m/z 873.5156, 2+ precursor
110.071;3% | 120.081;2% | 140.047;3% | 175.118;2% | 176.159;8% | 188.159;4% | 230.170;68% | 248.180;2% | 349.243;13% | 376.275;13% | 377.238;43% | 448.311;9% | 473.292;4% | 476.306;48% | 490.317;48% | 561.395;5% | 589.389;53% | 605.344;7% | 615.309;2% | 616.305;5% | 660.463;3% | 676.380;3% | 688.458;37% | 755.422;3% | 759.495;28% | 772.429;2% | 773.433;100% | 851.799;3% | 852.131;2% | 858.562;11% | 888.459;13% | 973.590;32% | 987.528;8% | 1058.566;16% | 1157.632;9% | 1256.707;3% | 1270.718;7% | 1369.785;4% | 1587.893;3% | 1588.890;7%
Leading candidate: [TMT6plex]-FVLVAVDPADNK[TMT6plex]
Reliability: 99%
Calculated mass: 1745.0129 Da | Precursor mass error: +2.1 ppm | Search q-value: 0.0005
Peak labels: immonium F = 120.081 | whole tag = 230.170 | a1 = 349.243 | y1 = 376.275 | b1 = 377.238 | a2 = 448.311 | y2-NH3 = 473.292 | b2 = 476.306 | y2 = 490.317 | a3 = 561.395 | b3 = 589.389 | y3 = 605.344 | a4 = 660.463 | y4 = 676.380 | b4 = 688.458 | y5-H2O = 755.422 | b5 = 759.495 | y5 = 773.433 | b6 = 858.562 | y6 = 888.459 | b7 = 973.590 | y7 = 987.528 | y8 = 1058.566 | y9 = 1157.632 | b10 = 1256.707 | y10 = 1270.718 | y11 = 1369.785

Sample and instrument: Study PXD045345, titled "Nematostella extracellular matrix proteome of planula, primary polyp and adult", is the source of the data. This sample is of Nematostella vectensis origin. Sample details: material: decellularized mesoglea (extracellular matrix). Proteolysis: trypsin. The mass spectrometer was Q Exactive.